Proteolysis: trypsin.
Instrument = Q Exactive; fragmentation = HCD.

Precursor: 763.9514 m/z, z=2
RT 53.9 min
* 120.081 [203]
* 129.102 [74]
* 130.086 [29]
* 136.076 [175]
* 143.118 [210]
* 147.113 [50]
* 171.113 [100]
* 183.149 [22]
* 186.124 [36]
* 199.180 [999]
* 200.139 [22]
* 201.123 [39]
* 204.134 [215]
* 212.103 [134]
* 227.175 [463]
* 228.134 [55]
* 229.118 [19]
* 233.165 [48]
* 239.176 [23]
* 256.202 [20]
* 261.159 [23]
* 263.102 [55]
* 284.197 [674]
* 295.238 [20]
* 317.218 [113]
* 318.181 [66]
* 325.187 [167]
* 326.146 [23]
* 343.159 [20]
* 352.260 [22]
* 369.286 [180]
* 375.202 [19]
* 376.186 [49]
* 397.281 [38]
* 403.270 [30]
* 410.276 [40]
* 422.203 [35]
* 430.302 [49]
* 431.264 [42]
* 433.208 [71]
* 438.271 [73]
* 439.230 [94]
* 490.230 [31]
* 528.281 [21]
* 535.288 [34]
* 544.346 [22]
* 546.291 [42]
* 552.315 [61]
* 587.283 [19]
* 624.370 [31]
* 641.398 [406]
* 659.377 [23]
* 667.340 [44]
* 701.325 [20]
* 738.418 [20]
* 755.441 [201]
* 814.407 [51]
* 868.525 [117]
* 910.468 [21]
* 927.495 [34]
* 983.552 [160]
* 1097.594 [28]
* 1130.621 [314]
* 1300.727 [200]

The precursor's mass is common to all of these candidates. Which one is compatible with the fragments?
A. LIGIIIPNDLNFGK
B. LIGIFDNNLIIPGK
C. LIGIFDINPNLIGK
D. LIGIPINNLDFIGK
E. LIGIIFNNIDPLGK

Option C: LIGIFDINPNLIGK.

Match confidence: almost certain, 99%
Peak identities:
- 199.180: a2
- 284.197: b3
- 227.175: b2
- 641.398: y6
- 1130.621: y10
- 204.134: y2
- 143.118: IG-28 internal
- 120.081: F immonium
- 755.441: y7
- 1300.727: y12
- 369.286: a4
- 325.187: INP internal
- 983.552: b9
- 212.103: NP internal
- 868.525: y8
- 317.218: y3
- 171.113: IG internal
- 439.230: INPN internal
- 129.102: y1-18
- 438.271: PNLI internal
- 433.208: GIFD internal
- 318.181: GIF internal
- 263.102: FD internal
- 228.134: IN internal
- 147.113: y1
- 376.186: IFD internal
- 430.302: y4
- 233.165: IF-28 internal
- 431.264: IGIF internal
- 201.123: DI-28 internal
- 397.281: b4
- 186.124: y2-18
- 490.230: FDIN internal
- 624.370: y6-17
- 130.086: y1-17
- 1097.594: b10
- 261.159: IF internal
- 659.377: b6
- 326.146: NPN internal
- 544.346: b5
- 200.139: IN-28 internal
- 256.202: a3
- 343.159: DIN internal
- 738.418: y7-17
- 229.118: DI internal